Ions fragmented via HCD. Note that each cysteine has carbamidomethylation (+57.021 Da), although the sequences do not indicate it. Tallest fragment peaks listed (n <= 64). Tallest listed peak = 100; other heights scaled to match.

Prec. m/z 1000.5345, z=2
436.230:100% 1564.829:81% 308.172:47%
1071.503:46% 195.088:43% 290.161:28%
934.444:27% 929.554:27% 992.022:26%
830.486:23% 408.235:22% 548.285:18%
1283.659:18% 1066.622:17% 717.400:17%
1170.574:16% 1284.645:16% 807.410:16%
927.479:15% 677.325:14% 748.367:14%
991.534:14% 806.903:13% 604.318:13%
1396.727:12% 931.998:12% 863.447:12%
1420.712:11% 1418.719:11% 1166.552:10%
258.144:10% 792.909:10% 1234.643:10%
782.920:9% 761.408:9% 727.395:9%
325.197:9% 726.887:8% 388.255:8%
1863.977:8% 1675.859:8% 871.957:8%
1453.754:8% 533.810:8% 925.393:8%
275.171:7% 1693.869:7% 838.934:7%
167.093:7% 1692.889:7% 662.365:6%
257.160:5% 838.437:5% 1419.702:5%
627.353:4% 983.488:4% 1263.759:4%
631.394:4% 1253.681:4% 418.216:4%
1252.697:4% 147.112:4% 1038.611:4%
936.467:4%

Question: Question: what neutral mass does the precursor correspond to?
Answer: Take the m/z, subtract 1.00728, multiply what remains by 2, and you get 1999.054 Da.

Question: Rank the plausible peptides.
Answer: HGLQPALLVHWAECLQK
Reliability: high, 99%

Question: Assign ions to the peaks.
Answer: b4 = 436.230, y13 = 1564.829, b3 = 308.172, y8 = 1071.503, b2 = 195.088, b3-H2O = 290.161, y7 = 934.444, b9 = 929.554, parent-NH3^2+ = 992.022, b8 = 830.486, a4 = 408.235, y4 = 548.285, y10 = 1283.659, b10 = 1066.622, b7 = 717.400, y9 = 1170.574, b14^2+ M+1 = 807.410, b16^2+ = 927.479, y5 = 677.325, y6 = 748.367, parent-H2O^2+ = 991.534, b14^2+ = 806.903, b6 = 604.318, y11 = 1396.727, y16^2+ = 931.998, b15^2+ = 863.447, y2-NH3 = 258.144, y13^2+ = 782.920, b13^2+ M+1 = 727.395, b13^2+ = 726.887, y3 = 388.255, y14-NH3 = 1675.859, b10^2+ = 533.810, y2 = 275.171, y14-NH3^2+ M+1 = 838.934, a2 = 167.093, y14 = 1692.889, b12^2+ = 662.365, y2-H2O = 257.160, y14-NH3^2+ = 838.437, int(PALLVH) = 631.394, b4-H2O = 418.216, b11 = 1252.697, y1 = 147.112

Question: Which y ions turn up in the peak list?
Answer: y1, y2, y3, y4, y5, y6, y7, y8, y9, y10, y11, y13, y14 and y16.

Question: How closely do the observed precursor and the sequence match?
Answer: Taking 1000.5304 as the calculated m/z, the error equals +4.1 ppm.